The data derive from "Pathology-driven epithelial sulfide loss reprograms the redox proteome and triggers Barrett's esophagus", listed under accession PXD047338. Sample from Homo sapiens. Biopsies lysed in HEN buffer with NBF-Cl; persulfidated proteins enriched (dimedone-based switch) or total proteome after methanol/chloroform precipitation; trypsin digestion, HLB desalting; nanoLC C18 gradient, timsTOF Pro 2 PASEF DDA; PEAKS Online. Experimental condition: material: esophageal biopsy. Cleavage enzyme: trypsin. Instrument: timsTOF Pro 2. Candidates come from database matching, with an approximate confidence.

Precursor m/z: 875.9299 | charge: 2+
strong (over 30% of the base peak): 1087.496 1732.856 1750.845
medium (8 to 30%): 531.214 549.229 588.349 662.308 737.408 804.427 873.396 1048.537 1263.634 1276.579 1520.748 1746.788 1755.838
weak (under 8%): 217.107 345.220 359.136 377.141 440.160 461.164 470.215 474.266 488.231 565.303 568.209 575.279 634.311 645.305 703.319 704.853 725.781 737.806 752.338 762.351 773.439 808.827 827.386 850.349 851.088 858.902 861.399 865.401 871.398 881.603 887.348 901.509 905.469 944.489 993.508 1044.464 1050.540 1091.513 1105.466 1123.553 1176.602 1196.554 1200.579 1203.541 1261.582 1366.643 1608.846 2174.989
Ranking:
  TESAVSQM(+15.99)QSVIELGR, 90%
Theoretical neutral mass: 1749.8567 Da
Explained intensity: 24%
Cleavages seen: 8 of 15
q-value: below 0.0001
Protein: Isoleucine--tRNA ligase, cytoplasmic (IARS1, P41252)
Protein positions: 818-833
Protein's organism: Homo sapiens
Fragment annotation:
m/z 345.220: y3
m/z 470.215: b5-H2O
m/z 474.266: y4
m/z 488.231: b5
m/z 703.319: b7
m/z 773.439: y7
m/z 850.349: b8
m/z 901.509: y8
m/z 1048.537: y9
m/z 1176.602: y10
m/z 1263.634: y11
m/z 1520.748: y14
m/z 1750.845: parent
Further peaks fit a co-eluting peptide: DNFTAIPEGTNGVEER, 2+, precursor 874.90. Ions: b3 377.141, b5 549.229, b6 662.308, y8 861.399, y10 1087.496, y11 1200.579